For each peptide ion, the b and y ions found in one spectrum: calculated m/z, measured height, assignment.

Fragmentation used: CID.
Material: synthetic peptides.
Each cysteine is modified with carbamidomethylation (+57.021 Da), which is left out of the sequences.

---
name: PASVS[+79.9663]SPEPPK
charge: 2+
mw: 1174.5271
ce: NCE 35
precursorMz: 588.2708
mz: [169.097,244.166,256.129,327.676,341.218,355.198,411.176,460.710,470.261,504.226,522.196,539.744,567.314,609.228,654.346,706.281,821.344,835.323,920.412,932.376,1007.445,1029.429,1078.482]
ab: [3,7,7,4,58,5,2,3,3,3,2,100,13,3,13,4,10,22,2,2,15,4,2]
label: ["b2","y2","b3","y6++","y3","b4","y7++","y8++","y4","y9++","b5","y10++","y5","b6","y6","b7","y7","b8","y8","b9","y9","b10","y10"]

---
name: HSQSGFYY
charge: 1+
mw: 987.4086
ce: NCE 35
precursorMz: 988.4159
mz: [345.145,353.157,440.189,497.210,636.266,644.279,764.325,807.342,851.357]
ab: [3,4,4,6,3,50,12,100,9]
label: ["y2","b3","b4","b5","y5","b6","y6","b7","y7"]

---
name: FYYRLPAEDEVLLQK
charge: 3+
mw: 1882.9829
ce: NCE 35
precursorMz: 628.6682
mz: [275.171,311.139,388.255,420.724,422.742,456.242,487.264,501.340,520.764,571.309,578.277,600.408,642.798,692.333,705.901,729.451,743.388,748.875,787.433,805.417,844.477,868.965,911.477,973.520,1040.520,1044.557,1284.589]
ab: [2,9,5,2,2,4,1,12,10,8,4,11,10,13,5,4,6,10,100,7,9,14,4,3,3,1,1]
label: ["y2","b2","y3","b6++","y7++","b7++","y8++","y4","b8++","y10++","b9++","y5","b10++","b11++","y12++","y6","b5","b12++","y13++","b13++","y7","y14++","b7","y8","b8","y9","b10"]